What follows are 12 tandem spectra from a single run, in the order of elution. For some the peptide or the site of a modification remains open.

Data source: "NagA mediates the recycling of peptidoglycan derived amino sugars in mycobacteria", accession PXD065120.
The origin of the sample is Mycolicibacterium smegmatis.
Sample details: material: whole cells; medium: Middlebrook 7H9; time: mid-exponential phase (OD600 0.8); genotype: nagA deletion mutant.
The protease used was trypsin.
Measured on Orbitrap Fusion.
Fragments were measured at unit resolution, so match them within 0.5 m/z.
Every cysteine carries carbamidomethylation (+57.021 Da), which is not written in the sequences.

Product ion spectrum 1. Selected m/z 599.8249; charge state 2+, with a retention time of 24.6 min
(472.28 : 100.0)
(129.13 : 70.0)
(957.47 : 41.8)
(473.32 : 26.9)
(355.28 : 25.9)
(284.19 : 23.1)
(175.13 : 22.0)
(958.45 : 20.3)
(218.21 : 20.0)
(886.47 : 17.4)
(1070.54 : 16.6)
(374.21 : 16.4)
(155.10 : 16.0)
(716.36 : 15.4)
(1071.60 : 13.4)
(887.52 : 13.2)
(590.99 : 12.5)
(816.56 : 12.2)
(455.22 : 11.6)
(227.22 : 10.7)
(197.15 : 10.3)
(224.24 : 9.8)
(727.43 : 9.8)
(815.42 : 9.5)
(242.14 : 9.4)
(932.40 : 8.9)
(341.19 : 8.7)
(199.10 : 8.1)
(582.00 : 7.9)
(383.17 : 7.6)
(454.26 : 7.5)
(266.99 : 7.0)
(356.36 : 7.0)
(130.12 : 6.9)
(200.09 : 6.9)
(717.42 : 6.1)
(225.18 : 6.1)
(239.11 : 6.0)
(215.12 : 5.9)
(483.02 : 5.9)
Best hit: KLAAVEDPAER (99%)
Molecular formula: C51H87N15O18
Calculated mass: 1197.6354 Da
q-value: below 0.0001
Peak annotations:
y1+ +R	175.13
y4+ +PAE	472.28
y6+ +ED	716.36
y7+ +V	815.42
y8+ +A	886.47
y9+ +A	957.47
y10+ +L	1070.54
b2+ +KL	242.14
b7+	727.43
y4-H2O+	454.26
y4-NH3+	455.22
b2-H2O+	224.24
prec-H2O++	590.99
y4+ iso1	473.32
y6+ iso1	717.42
y9+ iso1	958.45
y10+ iso1	1071.60

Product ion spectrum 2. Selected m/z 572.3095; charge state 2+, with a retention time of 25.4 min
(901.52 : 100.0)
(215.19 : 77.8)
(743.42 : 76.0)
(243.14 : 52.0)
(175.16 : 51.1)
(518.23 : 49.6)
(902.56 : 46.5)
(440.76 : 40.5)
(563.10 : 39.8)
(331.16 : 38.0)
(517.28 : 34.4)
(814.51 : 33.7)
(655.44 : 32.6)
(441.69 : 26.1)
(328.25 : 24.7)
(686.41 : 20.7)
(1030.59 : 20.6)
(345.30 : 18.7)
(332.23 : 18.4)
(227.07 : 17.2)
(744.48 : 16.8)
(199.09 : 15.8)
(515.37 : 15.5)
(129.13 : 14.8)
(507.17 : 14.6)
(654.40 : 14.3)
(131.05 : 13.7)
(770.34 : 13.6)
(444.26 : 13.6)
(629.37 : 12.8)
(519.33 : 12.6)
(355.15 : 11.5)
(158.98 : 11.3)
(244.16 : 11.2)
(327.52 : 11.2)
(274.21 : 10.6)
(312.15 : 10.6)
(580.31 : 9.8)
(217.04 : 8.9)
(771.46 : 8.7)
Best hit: IESAGGNAVAVR (99%)
Molecular formula: C47H82N16O17
Calculated mass: 1142.6044 Da
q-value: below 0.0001
Peak annotations:
y1+ +R	175.16
y2+ +V	274.21
y3+ +A	345.30
y4+ +V	444.26
y5+ +A	515.37
y7+ +GN	686.41
y8+ +G	743.42
y9+ +A	814.51
y10+ +S	901.52
y11+ +E	1030.59
b2+ +IE	243.14
y3-NH3+	328.25
b3-H2O+	312.15
a2+	215.19
y6+ or b7+	629.37
prec-H2O++	563.10
y8+ iso1	744.48
y10+ iso1	902.56

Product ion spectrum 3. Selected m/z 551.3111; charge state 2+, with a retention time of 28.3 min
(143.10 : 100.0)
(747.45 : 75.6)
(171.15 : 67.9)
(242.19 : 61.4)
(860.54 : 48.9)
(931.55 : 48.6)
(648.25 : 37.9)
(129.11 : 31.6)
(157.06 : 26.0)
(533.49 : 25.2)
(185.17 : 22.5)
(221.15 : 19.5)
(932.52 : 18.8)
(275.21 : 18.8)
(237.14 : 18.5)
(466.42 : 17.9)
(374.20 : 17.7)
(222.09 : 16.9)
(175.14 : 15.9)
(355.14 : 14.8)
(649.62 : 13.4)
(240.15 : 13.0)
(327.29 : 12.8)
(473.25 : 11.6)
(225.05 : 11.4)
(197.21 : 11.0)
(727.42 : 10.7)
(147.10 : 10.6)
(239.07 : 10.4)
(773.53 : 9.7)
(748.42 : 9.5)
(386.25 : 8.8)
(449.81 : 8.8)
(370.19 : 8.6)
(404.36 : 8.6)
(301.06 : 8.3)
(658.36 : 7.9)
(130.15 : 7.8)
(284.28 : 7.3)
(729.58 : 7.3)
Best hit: GLALVDEEKK (99%)
Molecular formula: C48H84N12O17
Calculated mass: 1100.6077 Da
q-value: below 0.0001
Peak annotations:
y1+ +K	147.10
y2+ +K	275.21
y3+ +E	404.36
y5+ +DE	648.25
y6+ +V	747.45
y6++	374.20
y7+ +L	860.54
y8+ +A	931.55
y8++	466.42
b2+ +GL	171.15
b3+ +A	242.19
b4+ +L	355.14
y1-H2O+	129.11
y3-H2O+	386.25
y6-H2O+	729.58
a2+	143.10
a4+	327.29
y6+ iso1	748.42
y8+ iso1	932.52

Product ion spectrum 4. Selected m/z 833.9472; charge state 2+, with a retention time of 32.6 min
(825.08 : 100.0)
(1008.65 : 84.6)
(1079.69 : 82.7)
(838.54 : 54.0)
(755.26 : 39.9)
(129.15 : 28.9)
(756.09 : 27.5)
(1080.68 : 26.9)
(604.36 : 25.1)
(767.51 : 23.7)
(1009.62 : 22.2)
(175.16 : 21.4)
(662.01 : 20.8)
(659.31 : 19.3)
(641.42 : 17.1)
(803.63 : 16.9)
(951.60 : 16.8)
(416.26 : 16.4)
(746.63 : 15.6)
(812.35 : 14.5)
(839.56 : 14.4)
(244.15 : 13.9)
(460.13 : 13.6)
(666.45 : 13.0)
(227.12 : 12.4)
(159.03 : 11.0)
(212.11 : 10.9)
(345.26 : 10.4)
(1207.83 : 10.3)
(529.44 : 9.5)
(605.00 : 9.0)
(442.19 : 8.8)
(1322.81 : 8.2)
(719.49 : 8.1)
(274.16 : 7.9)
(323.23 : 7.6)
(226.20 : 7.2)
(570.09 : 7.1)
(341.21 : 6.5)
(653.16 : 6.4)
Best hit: GTADDKAGIATHLAAVR (99%)
Molecular formula: C70H119N23O24
Calculated mass: 1665.8798 Da
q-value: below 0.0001
Peak annotations:
y1+ +R	175.16
y2+ +V	274.16
y4+ +AA	416.26
y5+ +L	529.44
y6+ +H	666.45
y7+ +T	767.51
y8+ +A	838.54
y9+ +I	951.60
y10+ +G	1008.65
y11+ +A	1079.69
y12+ +K	1207.83
y12++	604.36
y13+ +D	1322.81
y14++ +D	719.49
y15++ +A	755.26
b2+ +GT	159.03
b5+ +ADD	460.13
b7+ +KA	659.31
b12++	570.09
b3-H2O+	212.11
b5-H2O+	442.19
b7-H2O+	641.42
b9-NH3+	812.35
y3+ or b4+	345.26
y13++ or b14++	662.01
prec-H2O++	825.08
y8+ iso1	839.56
y10+ iso1	1009.62
y11+ iso1	1080.68

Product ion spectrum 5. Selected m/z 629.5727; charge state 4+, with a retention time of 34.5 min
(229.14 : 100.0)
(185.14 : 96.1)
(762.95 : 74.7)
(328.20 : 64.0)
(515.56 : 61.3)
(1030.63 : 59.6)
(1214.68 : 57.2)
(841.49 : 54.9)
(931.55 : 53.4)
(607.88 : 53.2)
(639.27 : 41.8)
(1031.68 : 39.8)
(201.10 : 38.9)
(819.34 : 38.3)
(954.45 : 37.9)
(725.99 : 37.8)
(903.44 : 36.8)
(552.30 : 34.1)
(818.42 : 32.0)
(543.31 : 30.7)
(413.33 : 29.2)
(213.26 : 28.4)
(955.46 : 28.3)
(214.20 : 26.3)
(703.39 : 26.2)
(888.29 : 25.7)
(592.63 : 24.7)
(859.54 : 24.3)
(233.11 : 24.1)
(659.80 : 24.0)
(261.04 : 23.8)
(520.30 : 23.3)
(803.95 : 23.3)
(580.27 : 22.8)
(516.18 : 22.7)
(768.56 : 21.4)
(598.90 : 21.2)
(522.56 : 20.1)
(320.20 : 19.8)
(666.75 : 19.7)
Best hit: VLQLSAEHSAGAHPYLTTPEHTR (90%)
Molecular formula: C110H171N33O35
Calculated mass: 2514.2615 Da
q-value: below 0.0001
Peak annotations:
y3+ +HTR	413.33
y5+ +PE	639.27
y5++	320.20
y7+ +TT	841.49
y8+ +L	954.45
y10+ +PY	1214.68
y10++	607.88
y15++	819.34
y16++ +H	888.29
y20+++	725.99
y21+++ +Q	768.56
b2+ +VL	213.26
a2+	185.14
y16+++ or b17+++	592.63
y8+ iso1	955.46

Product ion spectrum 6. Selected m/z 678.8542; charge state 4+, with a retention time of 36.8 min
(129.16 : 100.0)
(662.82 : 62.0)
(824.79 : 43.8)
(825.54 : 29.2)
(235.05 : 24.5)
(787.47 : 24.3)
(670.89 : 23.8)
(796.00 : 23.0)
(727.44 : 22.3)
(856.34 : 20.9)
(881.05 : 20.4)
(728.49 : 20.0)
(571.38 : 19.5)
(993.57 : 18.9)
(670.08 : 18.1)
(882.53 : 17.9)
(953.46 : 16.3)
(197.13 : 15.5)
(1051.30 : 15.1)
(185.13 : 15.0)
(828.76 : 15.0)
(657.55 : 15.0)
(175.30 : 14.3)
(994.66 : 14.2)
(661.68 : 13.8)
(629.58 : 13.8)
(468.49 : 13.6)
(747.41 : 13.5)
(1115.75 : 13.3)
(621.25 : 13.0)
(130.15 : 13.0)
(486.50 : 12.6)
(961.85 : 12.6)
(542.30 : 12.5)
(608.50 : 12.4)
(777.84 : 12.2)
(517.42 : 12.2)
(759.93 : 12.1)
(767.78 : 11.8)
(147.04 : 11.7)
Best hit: KLAAVEDPAEREALHEQLAVEHEK (90%)
Molecular formula: C117H190N34O40
Calculated mass: 2711.3879 Da
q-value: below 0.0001
Peak annotations:
y1+ +K	147.04
y4+ +EHE	542.30
y8+	953.46
y17++	993.57
y17+++	662.82
y18++ +D	1051.30
y19++ +E	1115.75
y22+++ +AAV	824.79
b7+	727.44
b14++	747.41
b21+++	767.78
y1-H2O+	129.16
b23+++ or y23-H2O+++	856.34

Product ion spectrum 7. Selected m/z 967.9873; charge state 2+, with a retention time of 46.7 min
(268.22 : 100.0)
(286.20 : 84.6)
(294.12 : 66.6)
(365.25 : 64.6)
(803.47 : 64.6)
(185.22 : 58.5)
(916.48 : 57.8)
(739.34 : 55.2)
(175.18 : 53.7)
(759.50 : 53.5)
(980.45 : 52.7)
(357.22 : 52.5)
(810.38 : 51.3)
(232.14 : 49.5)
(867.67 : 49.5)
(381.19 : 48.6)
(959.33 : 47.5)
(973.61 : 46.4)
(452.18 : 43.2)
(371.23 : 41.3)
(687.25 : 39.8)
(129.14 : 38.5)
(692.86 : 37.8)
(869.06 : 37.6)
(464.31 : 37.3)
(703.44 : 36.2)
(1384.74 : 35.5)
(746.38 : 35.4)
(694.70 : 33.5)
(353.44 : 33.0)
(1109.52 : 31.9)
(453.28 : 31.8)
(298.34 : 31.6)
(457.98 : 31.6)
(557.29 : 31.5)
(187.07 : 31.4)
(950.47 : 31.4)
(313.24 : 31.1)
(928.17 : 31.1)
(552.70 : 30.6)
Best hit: LATIAQNNELGAGM(ox)AVAM(ox)K (99%)
Molecular formula: C80H139N23O28S2
Calculated mass: 1933.9601 Da
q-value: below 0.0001
Peak annotations:
y2+ +M(ox)K	294.12
y3+ +A	365.25
y4+ +V	464.31
y7+ +GM(ox)A	739.34
y8+ +A	810.38
y10+ +LG	980.45
y11+ +E	1109.52
b2+ +LA	185.22
b3+ +T	286.20
y1-H2O+	129.14
b3-H2O+	268.22
b4-H2O+	381.19
prec-H2O++	959.33

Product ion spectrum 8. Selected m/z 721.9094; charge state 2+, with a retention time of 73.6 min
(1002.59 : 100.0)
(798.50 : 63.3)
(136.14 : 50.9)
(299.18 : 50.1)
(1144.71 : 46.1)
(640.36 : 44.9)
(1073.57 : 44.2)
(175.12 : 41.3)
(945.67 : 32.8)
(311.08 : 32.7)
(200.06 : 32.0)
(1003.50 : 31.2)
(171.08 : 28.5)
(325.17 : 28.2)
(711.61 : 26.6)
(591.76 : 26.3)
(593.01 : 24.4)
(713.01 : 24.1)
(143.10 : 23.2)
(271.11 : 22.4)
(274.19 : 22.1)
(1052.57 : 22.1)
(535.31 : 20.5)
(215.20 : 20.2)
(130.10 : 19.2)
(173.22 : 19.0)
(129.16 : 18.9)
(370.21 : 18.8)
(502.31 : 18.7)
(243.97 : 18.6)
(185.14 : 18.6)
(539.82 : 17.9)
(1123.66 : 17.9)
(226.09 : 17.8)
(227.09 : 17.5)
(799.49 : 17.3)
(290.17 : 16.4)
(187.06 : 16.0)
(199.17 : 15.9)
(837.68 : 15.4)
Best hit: GLQAAGFSAPGLVVR (99%)
Molecular formula: C65H107N19O18
Calculated mass: 1441.8041 Da
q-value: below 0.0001
Peak annotations:
y1+ +R	175.12
y2+ +V	274.19
y6+	640.36
y7+ +A	711.61
y8+ +S	798.50
y9+ +F	945.67
y10+ +G	1002.59
y11+ +A	1073.57
y12+ +A	1144.71
b2+ +GL	171.08
b3+ +Q	299.18
b4+ +A	370.21
b12-H2O+	1052.57
a2+	143.10
a3+	271.11
prec-H2O++	713.01
y8+ iso1	799.49
y10+ iso1	1003.50

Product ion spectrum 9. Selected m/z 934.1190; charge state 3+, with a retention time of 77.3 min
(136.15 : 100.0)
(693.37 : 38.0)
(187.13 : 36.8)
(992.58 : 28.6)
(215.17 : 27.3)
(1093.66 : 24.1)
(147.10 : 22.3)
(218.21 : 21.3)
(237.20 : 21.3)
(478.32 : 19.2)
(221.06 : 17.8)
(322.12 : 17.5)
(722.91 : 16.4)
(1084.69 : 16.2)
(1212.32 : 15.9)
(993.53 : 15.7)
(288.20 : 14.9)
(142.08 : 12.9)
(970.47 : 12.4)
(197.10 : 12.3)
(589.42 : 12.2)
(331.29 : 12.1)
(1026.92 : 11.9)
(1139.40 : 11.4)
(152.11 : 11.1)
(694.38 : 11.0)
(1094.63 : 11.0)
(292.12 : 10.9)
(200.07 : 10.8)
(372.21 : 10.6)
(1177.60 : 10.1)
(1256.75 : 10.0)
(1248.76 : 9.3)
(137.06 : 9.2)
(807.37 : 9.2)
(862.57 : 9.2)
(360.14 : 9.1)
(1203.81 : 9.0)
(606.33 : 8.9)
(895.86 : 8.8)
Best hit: LTYGAQDLSQHDSGAYTGEISGAFLAK (99%)
Molecular formula: C123H186N32O43
Calculated mass: 2799.3352 Da
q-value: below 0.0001
Peak annotations:
y1+ +K	147.10
y2+ +A	218.21
y3+ +L	331.29
y4+ +F	478.32
y7+ +SGA	693.37
y10+ +GEI	992.58
y11+ +T	1093.66
y12+ +Y	1256.75
y20++	1026.92
y24++	1212.32
b2+ +LT	215.17
y2-H2O+	200.07
y6-NH3+	589.42
b2-H2O+	197.10
b3-H2O+	360.14
a2+	187.13
y6+ or a6+	606.33
y17++ or b8+	862.57
Imm-Y	136.15
y7+ iso1	694.38
y10+ iso1	993.53
y11+ iso1	1094.63

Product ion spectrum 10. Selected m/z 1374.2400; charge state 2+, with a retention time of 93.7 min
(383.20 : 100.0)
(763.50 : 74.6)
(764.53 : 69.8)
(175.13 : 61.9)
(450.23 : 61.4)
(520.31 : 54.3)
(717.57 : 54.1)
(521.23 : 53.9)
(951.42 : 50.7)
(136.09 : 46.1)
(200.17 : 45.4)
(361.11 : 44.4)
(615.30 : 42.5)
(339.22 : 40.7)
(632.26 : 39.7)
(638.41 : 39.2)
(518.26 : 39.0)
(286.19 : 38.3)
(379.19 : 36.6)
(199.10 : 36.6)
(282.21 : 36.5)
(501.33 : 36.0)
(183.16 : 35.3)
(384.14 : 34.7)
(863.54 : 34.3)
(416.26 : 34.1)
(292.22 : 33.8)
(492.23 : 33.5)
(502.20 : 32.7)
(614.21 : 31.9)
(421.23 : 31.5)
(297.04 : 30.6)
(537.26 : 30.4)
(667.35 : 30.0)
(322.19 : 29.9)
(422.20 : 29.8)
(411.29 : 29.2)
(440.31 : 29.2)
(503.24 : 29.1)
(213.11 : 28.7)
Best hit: VVSAYQSLPIGDPSAEGTLVGPLIHAR (90%)
Molecular formula: C123H199N33O38
Calculated mass: 2746.4654 Da
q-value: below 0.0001
Peak annotations:
y1+ +R	175.13
y3+ +HA	383.20
y7+	763.50
y13++	667.35
b2+ +VV	199.10
b3+ +S	286.19
b5+ +AY	520.31
b4-H2O+	339.22
Imm-Y	136.09
y3+ iso1	384.14

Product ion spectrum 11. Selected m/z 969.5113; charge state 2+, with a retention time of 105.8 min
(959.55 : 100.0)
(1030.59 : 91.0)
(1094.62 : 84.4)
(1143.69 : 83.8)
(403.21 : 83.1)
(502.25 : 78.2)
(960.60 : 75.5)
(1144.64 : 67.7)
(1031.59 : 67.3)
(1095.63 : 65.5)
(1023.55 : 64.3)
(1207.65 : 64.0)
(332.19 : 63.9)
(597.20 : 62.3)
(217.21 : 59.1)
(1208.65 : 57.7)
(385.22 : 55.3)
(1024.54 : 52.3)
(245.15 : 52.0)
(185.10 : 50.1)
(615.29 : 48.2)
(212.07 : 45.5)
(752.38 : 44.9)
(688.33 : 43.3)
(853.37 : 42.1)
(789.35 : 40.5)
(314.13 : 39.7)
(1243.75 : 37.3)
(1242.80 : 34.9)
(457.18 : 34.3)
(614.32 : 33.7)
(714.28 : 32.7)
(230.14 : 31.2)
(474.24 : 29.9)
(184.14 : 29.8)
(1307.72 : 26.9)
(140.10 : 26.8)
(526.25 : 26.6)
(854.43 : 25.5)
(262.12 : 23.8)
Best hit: QTPFSAVIAGLTPFM(ox)VSR (90%)
Molecular formula: C88H140N22O25S
Calculated mass: 1937.0081 Da
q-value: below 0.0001
Peak annotations:
y2+ +SR	262.12
y6+	752.38
y7+ +T	853.37
y9+ +GL	1023.55
y10+ +A	1094.62
y11+ +I	1207.65
b2+ +QT	230.14
b4+ +PF	474.24
b2-H2O+	212.07
b4-NH3+	457.18
b6-H2O+	614.32
b6-NH3+	615.29
y7+ iso1	854.43
y9+ iso1	1024.54
y10+ iso1	1095.63
y11+ iso1	1208.65

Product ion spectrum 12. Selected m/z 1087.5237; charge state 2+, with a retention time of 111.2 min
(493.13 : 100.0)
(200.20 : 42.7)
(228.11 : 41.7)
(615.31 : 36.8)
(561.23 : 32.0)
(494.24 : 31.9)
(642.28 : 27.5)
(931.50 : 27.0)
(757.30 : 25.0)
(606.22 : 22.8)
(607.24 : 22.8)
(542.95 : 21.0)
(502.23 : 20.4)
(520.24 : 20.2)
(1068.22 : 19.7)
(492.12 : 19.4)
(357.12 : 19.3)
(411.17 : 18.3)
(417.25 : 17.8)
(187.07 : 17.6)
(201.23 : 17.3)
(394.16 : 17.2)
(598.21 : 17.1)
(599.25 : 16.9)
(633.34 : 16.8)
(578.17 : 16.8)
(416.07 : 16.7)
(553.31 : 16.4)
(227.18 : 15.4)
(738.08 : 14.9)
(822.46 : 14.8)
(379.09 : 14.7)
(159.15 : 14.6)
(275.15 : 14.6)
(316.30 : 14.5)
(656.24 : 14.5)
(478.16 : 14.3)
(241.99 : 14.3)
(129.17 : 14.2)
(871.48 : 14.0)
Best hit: AGAPDWDVTPEELEQTFIR (60%)
Peak annotations:
b2+ +AG	129.17
b3+ +A	200.20
b6+ +PDW	598.21
y3-H2O+	417.25
b5-H2O+	394.16
Imm-W	159.15